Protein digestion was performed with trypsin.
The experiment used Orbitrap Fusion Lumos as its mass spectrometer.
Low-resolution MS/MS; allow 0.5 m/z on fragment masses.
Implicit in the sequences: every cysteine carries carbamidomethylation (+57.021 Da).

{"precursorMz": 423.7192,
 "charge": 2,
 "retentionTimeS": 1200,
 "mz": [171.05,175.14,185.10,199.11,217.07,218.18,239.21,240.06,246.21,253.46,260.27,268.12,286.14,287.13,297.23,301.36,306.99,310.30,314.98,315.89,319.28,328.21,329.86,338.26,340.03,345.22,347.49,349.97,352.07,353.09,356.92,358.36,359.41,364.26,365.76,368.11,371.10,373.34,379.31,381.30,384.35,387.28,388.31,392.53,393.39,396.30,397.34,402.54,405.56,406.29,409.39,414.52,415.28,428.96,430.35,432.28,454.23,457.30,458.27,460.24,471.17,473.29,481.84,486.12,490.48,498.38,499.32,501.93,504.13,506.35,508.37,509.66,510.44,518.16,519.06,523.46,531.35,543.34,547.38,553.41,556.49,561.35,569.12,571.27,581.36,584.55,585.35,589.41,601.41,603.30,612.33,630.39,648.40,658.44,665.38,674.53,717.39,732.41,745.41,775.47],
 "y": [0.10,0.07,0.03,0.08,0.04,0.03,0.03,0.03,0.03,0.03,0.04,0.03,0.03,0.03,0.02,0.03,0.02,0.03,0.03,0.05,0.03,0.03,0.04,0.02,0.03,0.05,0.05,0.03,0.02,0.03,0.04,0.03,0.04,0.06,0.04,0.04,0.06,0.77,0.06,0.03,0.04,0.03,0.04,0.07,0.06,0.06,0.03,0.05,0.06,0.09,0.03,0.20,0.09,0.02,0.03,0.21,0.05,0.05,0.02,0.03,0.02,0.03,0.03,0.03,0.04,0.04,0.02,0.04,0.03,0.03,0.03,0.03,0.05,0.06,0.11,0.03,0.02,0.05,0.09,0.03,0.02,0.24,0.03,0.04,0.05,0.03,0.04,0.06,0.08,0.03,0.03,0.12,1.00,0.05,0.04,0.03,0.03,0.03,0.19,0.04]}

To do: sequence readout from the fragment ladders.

For the precursor at m/z 423.7192 in charge state 2+, the neutral mass is 845.424 Da.

y ladder, read from the C-terminal end, beginning with water plus a proton (19.018):
y1 175.14: +156.12 = R
y2 246.21: +71.07 = A
y3 345.22: +99.01 = V
y4 432.28: +87.06 = S
y5 561.35: +129.07 = E
y6 648.40: +87.05 = S
y7 745.41: +97.01 = P
Last y ion to MH+: 101.02 = T

b ladder as read from the N-terminus, with a proton (1.007) as the base:
b2 199.11: +198.10 = possibly P + T, or V + V
b3 286.14: +87.03 = S
b ion 601.41: +315.27 = possibly E + W
Final b -> MH+ less water: 227.01 = possibly A + R, or K/Q + V, or L/I + N

Record: peptide TPSESVAR, matched; mass 845.424 Da, calculated.

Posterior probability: 99%
Identified fragments: y1 (175.14) | y2 (246.21) | y3 (345.22) | y4 (432.28) | y5 (561.35) | y6 (648.40) | y7 (745.41) | y7²⁺ (373.34) | b2 (199.11) | b3 (286.14) | b6 (601.41) | y5-H2O (543.34) | y6-H2O (630.39) | b3-H2O (268.12) | a2 (171.05) | p-H2O²⁺ (414.52)